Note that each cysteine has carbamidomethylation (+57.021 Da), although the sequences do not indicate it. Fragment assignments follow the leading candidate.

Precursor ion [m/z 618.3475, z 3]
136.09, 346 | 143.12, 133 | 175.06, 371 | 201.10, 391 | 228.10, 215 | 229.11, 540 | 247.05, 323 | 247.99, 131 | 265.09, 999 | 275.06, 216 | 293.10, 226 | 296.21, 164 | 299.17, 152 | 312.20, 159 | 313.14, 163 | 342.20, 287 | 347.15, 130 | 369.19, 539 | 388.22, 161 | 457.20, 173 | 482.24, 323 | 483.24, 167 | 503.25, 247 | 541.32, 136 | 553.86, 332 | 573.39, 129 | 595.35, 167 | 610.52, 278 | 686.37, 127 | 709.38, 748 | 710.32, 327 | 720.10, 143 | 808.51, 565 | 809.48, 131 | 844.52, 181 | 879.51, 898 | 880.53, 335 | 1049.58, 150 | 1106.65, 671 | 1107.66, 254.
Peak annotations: y1 at 175.06, y2 at 312.20, y3 at 369.19, y4 at 482.24, y5 at 595.35, y6 at 709.38, y7 at 808.51, y8 at 879.51, y10 at 1049.58, y11 at 1106.65, y11^2 at 553.86, y12^2 at 610.52, b2 at 293.10, b13^2 at 686.37, b2-H2O at 275.06, b3-H2O at 388.22, b4-H2O at 503.25, a2 at 265.09, imm(Y) at 136.09, y6 13C at 710.32, y7 13C at 809.48, y8 13C at 880.53, y11 13C at 1107.66
Candidate sequences:
1. EYLDLLGGIAVNLLGHR, 0.99
Calculated mass: 1852.0207 Da | Precursor mass error: -0.0 ppm | Bonds covered: 12 of 16 | From protein: Acetylornithine aminotransferase (argD, A0QYS9) | Species: Mycolicibacterium smegmatis | Neutral mass: 1852.021 Da | Residues whose order the peaks leave open: E1-Y2, L3-L5, G8-I9

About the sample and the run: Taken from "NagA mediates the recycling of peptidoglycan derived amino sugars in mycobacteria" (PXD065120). Organism of origin: Mycolicibacterium smegmatis. Proteolytic enzyme: trypsin. The mass spectrometer was Orbitrap Fusion. MS2 resolution: low (0.5 m/z tolerance).